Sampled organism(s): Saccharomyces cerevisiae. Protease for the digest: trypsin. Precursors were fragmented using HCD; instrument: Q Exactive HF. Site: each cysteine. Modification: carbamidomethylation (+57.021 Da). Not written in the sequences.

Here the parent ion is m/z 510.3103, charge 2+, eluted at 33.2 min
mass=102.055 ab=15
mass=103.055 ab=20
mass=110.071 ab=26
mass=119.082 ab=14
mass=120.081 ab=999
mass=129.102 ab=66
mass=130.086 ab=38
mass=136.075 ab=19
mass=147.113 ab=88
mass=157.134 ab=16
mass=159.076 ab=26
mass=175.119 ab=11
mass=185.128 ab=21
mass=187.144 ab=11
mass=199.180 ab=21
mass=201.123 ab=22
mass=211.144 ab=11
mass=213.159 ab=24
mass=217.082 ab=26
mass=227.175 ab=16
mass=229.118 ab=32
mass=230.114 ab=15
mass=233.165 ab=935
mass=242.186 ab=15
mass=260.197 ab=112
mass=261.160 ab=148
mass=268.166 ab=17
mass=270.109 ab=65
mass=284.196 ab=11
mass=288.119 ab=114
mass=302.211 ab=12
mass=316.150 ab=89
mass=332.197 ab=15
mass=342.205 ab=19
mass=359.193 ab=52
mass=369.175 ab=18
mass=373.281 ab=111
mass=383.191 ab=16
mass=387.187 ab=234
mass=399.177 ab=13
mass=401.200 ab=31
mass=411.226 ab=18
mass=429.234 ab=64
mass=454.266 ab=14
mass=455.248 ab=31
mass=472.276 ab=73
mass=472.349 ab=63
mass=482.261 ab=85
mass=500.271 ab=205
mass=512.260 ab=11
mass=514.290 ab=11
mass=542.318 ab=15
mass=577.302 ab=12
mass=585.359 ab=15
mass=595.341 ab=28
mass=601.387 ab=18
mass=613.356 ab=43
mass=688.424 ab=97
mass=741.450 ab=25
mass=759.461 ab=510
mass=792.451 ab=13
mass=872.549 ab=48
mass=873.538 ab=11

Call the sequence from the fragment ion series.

A precursor at m/z 510.3103 with charge 2+ means a neutral mass of 1018.606 Da.

For the y series, read from the C-terminus and start from water plus a proton (19.018):
y1 147.113: +128.095 = K
y2 260.197: +113.084 = L/I
y3 373.281: +113.084 = L/I
y4 472.349: +99.068 = V
y5 601.387: +129.038 = E
y6 688.424: +87.037 = S
y7 759.461: +71.037 = A
y8 872.549: +113.088 = L/I
Difference between MH+ and the last y ion: 147.06 = F

b ladder from the N-terminus, baseline proton = 1.007:
b2 261.160: +260.153 = a gap that may be F + L/I (this step gives no order)
b3 332.197: +71.037 = A

Record: peptide FIASEVLIK, matched; mass 1018.606 Da, calculated. Telling L from I takes more than these masses.

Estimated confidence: 0.99
Matched peaks: [(120.081, "immonium F"), (233.165, "a(2)"), (759.461, "y(7)"), (387.187, "int(ASEV)"), (261.160, "b(2)"), (288.119, "int(ASE)"), (260.197, "y(2)"), (373.281, "y(3)"), (688.424, "y(6)"), (316.150, "int(SEV)"), (147.113, "y(1)"), (129.102, "y(1)-H2O"), (270.109, "int(ASE-H2O)"), (429.234, "int(SEVL)"), (472.349, "y(4)"), (872.549, "y(8)"), (130.086, "y(1)-NH3"), (229.118, "int(EV)"), (217.082, "int(SE)"), (159.076, "int(AS)"), (741.450, "y(7)-H2O"), (213.159, "int(VL)"), (201.123, "int(EV-CO)"), (185.128, "int(IA)"), (199.180, "int(LI-CO)"), (342.205, "int(EVL)"), (601.387, "y(5)"), (157.134, "int(IA-CO)"), (227.175, "int(LI)"), (102.055, "immonium E"), (242.186, "y(2)-H2O"), (332.197, "b(3)")]